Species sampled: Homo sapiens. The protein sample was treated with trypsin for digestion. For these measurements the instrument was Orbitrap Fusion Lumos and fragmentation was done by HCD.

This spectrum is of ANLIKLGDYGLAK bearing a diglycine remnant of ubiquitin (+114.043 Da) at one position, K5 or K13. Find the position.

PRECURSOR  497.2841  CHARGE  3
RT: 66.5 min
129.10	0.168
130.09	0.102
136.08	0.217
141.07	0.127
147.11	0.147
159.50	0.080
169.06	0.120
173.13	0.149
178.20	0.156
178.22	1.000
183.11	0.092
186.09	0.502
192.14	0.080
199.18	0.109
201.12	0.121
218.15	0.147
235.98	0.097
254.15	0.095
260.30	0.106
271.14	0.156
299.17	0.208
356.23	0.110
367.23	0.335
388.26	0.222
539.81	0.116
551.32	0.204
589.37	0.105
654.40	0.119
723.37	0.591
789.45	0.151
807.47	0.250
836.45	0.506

Ion(s) y4 at 388.26, y7 at 723.37 and y8 at 836.45: match for K5, no match for K13. Modified at K5: ANLIK(gg)LGDYGLAK.

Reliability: almost certain, 99%
Annotation: y1-H2O at 129.10, y1-NH3 at 130.09, immonium Y at 136.08, y1 at 147.11, b2-NH3 at 169.06, b2 at 186.09, y2-NH3 at 201.12, y2 at 218.15, b3 at 299.17, internal IK(gg) at 356.23, y4 at 388.26, y9++ at 539.81, y5 at 551.32, b5 at 654.40, y7 at 723.37, b7-NH3 at 807.47, y8 at 836.45